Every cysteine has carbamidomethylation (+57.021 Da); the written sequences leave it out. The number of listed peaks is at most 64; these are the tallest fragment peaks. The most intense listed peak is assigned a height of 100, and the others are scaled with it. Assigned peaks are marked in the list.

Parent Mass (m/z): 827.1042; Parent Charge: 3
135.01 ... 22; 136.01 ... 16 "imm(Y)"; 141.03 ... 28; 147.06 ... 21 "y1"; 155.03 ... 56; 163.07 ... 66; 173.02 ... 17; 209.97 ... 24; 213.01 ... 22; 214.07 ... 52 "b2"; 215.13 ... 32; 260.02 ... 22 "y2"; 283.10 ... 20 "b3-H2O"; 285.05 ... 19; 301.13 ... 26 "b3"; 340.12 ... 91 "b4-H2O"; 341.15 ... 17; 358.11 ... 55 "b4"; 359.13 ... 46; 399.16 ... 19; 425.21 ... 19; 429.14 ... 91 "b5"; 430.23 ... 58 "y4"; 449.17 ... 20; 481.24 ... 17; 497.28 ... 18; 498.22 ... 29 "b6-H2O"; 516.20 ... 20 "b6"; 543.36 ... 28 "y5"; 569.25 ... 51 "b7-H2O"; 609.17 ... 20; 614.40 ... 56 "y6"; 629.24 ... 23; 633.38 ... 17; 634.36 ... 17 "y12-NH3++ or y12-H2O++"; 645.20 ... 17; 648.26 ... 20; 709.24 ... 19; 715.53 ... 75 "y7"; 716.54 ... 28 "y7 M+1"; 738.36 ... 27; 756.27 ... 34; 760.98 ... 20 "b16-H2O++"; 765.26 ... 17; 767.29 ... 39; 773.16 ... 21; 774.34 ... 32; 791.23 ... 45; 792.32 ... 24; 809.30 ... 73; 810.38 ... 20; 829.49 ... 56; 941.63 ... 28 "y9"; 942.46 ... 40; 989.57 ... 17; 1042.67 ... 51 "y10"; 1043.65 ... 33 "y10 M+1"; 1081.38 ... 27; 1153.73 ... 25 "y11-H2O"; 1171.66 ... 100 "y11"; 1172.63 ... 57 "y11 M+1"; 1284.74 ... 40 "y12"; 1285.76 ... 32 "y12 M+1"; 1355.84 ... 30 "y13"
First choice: [+43.0058]-AVSGASAGDYSDAIETLLTAIAVIK, probability 0.90
Mods: carbamylation on the N-terminus
Calculated mass: 2478.2853 Da
Mass error: +2.2 ppm
Share of listed intensity explained: 53%
Bonds covered: 16 of 24
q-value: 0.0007
Protein match: Cleavage and polyadenylation specificity factor subunit 7 (CPSF7, Q8N684)
Protein's organism: Homo sapiens
Precursor neutral mass: 2478.291 Da

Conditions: The sample was sourced from Homo sapiens. Enzyme: trypsin. Peptides were fragmented with HCD and the spectra were recorded on Orbitrap Fusion Lumos. Fragment m/z values are accurate only to about 0.5.